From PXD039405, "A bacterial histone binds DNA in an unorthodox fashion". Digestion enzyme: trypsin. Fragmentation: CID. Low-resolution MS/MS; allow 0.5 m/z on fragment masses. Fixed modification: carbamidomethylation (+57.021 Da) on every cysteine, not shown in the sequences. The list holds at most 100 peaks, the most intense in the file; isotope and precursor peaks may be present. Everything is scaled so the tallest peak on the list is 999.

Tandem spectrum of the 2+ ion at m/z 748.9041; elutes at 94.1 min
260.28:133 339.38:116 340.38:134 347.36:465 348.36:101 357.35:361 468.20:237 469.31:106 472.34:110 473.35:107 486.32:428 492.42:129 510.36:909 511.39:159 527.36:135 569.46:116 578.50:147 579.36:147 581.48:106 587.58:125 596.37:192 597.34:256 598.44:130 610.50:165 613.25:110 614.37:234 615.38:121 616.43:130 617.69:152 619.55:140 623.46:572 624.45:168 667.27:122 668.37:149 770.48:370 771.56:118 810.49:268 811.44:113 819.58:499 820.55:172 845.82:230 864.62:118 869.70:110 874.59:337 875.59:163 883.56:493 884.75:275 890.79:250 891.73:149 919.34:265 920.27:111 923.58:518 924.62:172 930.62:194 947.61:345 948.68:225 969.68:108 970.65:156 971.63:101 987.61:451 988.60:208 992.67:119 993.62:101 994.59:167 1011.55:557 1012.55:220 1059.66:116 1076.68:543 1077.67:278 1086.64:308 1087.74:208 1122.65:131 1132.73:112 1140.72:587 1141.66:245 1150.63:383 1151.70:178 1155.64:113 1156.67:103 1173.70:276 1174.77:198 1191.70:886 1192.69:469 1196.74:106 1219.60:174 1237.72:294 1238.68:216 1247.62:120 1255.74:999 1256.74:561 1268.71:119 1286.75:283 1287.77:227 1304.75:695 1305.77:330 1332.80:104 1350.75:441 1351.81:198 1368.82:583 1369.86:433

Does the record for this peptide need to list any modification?
Yes. What should be reported: oxidation on M7.

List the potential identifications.
KLDEQLM(+15.99)IYSLK
Reliability: 0.99

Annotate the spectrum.
y10 = 1255.74, y4 = 510.36, y9 = 1140.72, y11 = 1368.82, y5 = 623.46, y10 isotope = 1256.74, y8 = 1011.55, y7 = 883.56, y3 = 347.36, b8 = 987.61, b11 = 1350.75, y11 isotope = 1369.86, b4 = 486.32, b9 = 1150.63, y6 = 770.48, b3 = 357.35, b7 = 874.59, b10 = 1237.72, y7 isotope = 884.75, b5-NH3 = 597.34, y9 isotope = 1141.66, b5 = 614.37, y8 isotope = 1012.55, b8 isotope = 988.60, b5-H2O = 596.37, b9 isotope = 1151.70, b10-H2O = 1219.60, y5 isotope = 624.45, y8-NH3 = 994.59, b7 isotope = 875.59, y4 isotope = 511.39, y2 = 260.28, y9-H2O or a9 = 1122.65, b5-NH3 isotope = 598.44, b5 isotope = 615.38, y6 isotope = 771.56, b3-H2O = 339.38, b9-H2O = 1132.73, b8-H2O = 969.68, b11-H2O = 1332.80

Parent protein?
Uncharacterized protein (B9G79_12220, A0A1Z3N9Z4, Bdellovibrio bacteriovorus), residues 296 to 307.

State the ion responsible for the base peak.
For m/z 1255.74, the assignment is y10: the last 10 residues (DEQLMIYSLK), charge 1+.